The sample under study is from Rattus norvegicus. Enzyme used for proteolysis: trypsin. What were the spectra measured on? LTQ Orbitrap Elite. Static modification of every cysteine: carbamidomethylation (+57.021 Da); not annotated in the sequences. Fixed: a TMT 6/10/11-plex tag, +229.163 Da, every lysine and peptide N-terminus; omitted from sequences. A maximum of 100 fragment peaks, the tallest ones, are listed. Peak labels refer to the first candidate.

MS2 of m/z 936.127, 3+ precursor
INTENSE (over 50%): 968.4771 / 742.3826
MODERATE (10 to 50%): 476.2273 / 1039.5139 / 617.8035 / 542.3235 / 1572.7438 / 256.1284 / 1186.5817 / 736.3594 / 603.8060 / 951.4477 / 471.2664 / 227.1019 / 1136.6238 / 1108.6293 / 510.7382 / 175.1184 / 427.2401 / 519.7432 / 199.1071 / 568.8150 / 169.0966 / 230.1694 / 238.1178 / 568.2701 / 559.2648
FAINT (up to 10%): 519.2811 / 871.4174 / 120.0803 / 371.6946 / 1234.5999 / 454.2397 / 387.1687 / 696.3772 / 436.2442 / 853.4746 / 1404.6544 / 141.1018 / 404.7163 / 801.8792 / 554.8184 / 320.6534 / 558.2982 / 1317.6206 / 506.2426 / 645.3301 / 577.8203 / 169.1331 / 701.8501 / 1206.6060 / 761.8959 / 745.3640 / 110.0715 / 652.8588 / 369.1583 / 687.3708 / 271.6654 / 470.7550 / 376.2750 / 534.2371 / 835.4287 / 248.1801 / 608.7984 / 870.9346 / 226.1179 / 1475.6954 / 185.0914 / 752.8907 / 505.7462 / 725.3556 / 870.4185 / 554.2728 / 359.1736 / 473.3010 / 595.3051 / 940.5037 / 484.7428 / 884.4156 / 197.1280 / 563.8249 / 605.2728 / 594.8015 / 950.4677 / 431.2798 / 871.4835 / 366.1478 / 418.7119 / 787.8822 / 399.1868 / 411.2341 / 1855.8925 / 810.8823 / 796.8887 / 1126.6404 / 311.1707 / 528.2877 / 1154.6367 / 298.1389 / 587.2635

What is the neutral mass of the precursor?
Taking the proton mass 1.00728 off the m/z and then multiplying by 3 gives 2805.359 Da.

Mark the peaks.
175.1184 -> y1 +R | 471.2664 -> y5 | 558.2982 -> y6 +S | 645.3301 -> y7 +S | 742.3826 -> y8 +P | 371.6946 -> y8 2+ | 871.4174 -> y9 +E | 968.4771 -> y10 +P | 484.7428 -> y10 2+ | 1039.5139 -> y11 +A | 1186.5817 -> y12 +F | 1317.6206 -> y13 +M | 1404.6544 -> y14 +S | 1475.6954 -> y15 +A | 1572.7438 -> y16 +P | 1855.8925 -> y19 +SPV | 473.3010 -> b2 +SR | 320.6534 -> b3 2+ +S(ph) | 418.7119 -> b5 2+ +PV | 951.4477 -> b6 +D | 476.2273 -> b6 2+ | 519.7432 -> b7 2+ +S | 568.2701 -> b8 2+ +P | 1234.5999 -> b9 +V | 617.8035 -> b9 2+ | 701.8501 -> b11 2+ +PA | 745.3640 -> b12 2+ +S | 810.8823 -> b13 2+ +M | 884.4156 -> b14 2+ +F | 454.2397 -> y5-NH3 | 725.3556 -> y8-NH3 | 950.4677 -> y10-H2O | 542.3235 -> b3-H3PO4 | 271.6654 -> b3-H3PO4 2+ | 853.4746 -> b6-H3PO4 | 427.2401 -> b6-H3PO4 2+ | 940.5037 -> b7-H3PO4 | 470.7550 -> b7-H3PO4 2+ | 510.7382 -> b7-H2O 2+ | 519.2811 -> b8-H3PO4 2+ | 559.2648 -> b8-H2O 2+ | 1136.6238 -> b9-H3PO4 | 568.8150 -> b9-H3PO4 2+ | 608.7984 -> b9-H2O 2+ | 652.8588 -> b11-H3PO4 2+ | 696.3772 -> b12-H3PO4 2+ | 736.3594 -> b12-H2O 2+ | 761.8959 -> b13-H3PO4 2+ | 801.8792 -> b13-H2O 2+ | 835.4287 -> b14-H3PO4 2+ | 1206.6060 -> a9 | 141.1018 -> int. PA-CO | 169.0966 -> int. PA | 169.1331 -> int. PV-CO | 185.0914 -> int. SP | 197.1280 -> int. PV | 199.1071 -> int. PE-CO | 226.1179 -> int. PGA | 227.1019 -> int. PE | 238.1178 -> int. PAS-H2O | 256.1284 -> int. PAS | 298.1389 -> int. APE | 366.1478 -> int. SMF | 387.1687 -> int. PASM | 399.1868 -> int. PVDS | 534.2371 -> int. PASMF | 595.3051 -> int. PVDSPV | 605.2728 -> int. PASMFA | 120.0803 -> immonium F | 230.1694 -> intact tag

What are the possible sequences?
{"SRS(ph)PVDSPVPASMFAPEPSSPGAAR": "85%"}

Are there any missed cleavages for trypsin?
After R2; 1 in total.

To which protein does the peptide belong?
GTP-binding protein 1 (Gtpbp1, D2XV59), residues 6 to 30.